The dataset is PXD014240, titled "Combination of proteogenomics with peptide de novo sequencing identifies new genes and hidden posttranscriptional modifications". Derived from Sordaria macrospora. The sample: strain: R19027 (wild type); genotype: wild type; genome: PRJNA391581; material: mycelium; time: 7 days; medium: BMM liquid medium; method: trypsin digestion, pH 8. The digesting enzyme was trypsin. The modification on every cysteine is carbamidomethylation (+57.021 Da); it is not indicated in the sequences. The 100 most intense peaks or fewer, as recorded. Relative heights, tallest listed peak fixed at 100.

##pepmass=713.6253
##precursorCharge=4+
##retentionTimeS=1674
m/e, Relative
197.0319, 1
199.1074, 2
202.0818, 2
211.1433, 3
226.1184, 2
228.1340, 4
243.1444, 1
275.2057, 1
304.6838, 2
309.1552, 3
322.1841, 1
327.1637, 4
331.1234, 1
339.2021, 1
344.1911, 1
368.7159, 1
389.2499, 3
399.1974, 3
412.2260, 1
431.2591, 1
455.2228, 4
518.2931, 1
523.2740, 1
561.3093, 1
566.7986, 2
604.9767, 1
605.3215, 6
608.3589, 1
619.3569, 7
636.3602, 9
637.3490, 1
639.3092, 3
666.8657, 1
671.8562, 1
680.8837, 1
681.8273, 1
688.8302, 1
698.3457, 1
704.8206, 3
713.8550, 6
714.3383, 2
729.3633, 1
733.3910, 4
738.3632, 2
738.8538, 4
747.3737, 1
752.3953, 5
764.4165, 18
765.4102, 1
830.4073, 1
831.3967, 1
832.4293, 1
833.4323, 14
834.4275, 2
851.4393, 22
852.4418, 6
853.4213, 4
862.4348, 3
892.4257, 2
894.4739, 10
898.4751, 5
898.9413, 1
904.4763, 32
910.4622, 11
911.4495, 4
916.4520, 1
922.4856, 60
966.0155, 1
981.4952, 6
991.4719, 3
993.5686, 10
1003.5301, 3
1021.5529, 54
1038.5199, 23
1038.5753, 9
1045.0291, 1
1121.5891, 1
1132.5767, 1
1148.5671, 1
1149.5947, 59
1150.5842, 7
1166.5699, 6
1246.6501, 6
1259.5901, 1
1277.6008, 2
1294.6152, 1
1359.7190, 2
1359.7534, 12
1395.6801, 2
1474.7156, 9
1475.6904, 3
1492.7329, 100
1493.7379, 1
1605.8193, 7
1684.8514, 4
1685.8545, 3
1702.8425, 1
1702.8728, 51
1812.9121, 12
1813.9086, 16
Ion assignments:
* 275.2057 = y2 +KK
* 389.2499 = y3 +N
* 518.2931 = y4 +E
* 605.3215 = y5 +S
* 752.3953 = y6 +F
* 910.4622 = y8 +GT
* 981.4952 = y9 +A
* 1038.5199 = y10 +G
* 1166.5699 = y11 +Q
* 1294.6152 = y12 +Q
* 1395.6801 = y13 +T
* 698.3457 = y13 2+
* 1492.7329 = y14 +P
* 1605.8193 = y15 +L
* 1702.8728 = y16 +P
* 523.2740 = b4
* 636.3602 = b5 +I
* 764.4165 = b6 +Q
* 851.4393 = b7 +S
* 922.4856 = b8 +A
* 1021.5529 = b9 +V
* 1149.5947 = b10 +Q
* 1246.6501 = b11 +P
* 1359.7534 = b12 +L
* 1148.5671 = y11-H2O
* 1277.6008 = y12-NH3
* 639.3092 = y12-NH3 2+
* 1474.7156 = y14-H2O
* 1475.6904 = y14-NH3
* 738.3632 = y14-NH3 2+
* 1684.8514 = y16-H2O
* 1812.9121 = y17-H2O
* 1813.9086 = y17-NH3
* 833.4323 = b7-H2O
* 904.4763 = b8-H2O
* 1003.5301 = b9-H2O
* 1132.5767 = b10-NH3
* 566.7986 = b10-NH3 2+
* 671.8562 = b12-NH3 2+
* 898.4751 = b16-H2O 2+
* 608.3589 = a5
* 199.1074 = PT internal
* 211.1433 = PL internal
* 226.1184 = QP internal
* 228.1340 = VQ internal
* 243.1444 = NK internal
* 309.1552 = PTQ-H2O internal
* 327.1637 = PTQ internal
* 331.1234 = SEN internal
* 339.2021 = QPL internal
* 455.2228 = PTQQ internal
* 852.4418 = b7 iso1
* 1493.7379 = y14 iso1
* 1685.8545 = y16-H2O iso1
Putative peptide: HRQTIQSAVQPLPTQQGAGTFSENKK
Probability: 0.99
Calculated mass: 2850.4737 Da | Intensity explained: 84% | Cleavages seen: 20 of 25 | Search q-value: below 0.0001 | Observed mass: 2850.472 Da | Stretches of unproven order: H1-T4, G19-T20